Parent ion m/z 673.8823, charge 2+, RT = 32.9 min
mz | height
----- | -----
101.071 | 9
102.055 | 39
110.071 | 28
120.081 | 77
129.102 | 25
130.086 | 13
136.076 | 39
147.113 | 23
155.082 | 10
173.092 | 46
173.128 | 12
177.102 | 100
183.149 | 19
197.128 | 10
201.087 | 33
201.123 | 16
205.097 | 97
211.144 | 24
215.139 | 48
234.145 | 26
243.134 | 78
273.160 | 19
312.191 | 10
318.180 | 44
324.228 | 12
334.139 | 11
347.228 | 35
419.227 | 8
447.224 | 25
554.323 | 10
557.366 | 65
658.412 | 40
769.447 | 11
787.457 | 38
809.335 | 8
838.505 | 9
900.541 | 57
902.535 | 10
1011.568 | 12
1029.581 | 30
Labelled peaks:
m/z 147.113: y1
m/z 234.145: y2
m/z 347.228: y3
m/z 557.366: y5
m/z 658.412: y6
m/z 787.457: y7
m/z 900.541: y8
m/z 1029.581: y9
m/z 205.097: b2
m/z 318.180: b3
m/z 447.224: b4
m/z 129.102: y1-H2O
m/z 130.086: y1-NH3
m/z 769.447: y7-H2O
m/z 1011.568: y9-H2O
m/z 177.102: a2
m/z 419.227: a4
m/z 173.128: int LS-CO
m/z 183.149: int PI-CO
m/z 201.123: int LS
m/z 211.144: int PI
m/z 215.139: int LE-CO
m/z 243.134: int LE
m/z 312.191: int TPI
m/z 324.228: int PIL
m/z 102.055: E immonium
m/z 120.081: F immonium
Leading candidate: GFLEIETPILSK (confidence 0.99)
Theoretical neutral mass: 1345.7493 Da | Error: +0.5 ppm | Share of listed intensity explained: 80% | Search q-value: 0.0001 | Organism: Helicobacter pylori | Neutral mass: 1345.750 Da

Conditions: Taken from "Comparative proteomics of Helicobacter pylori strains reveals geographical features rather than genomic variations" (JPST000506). Recorded for this sample: organism: Helicobacter pylori. Enzyme: trypsin.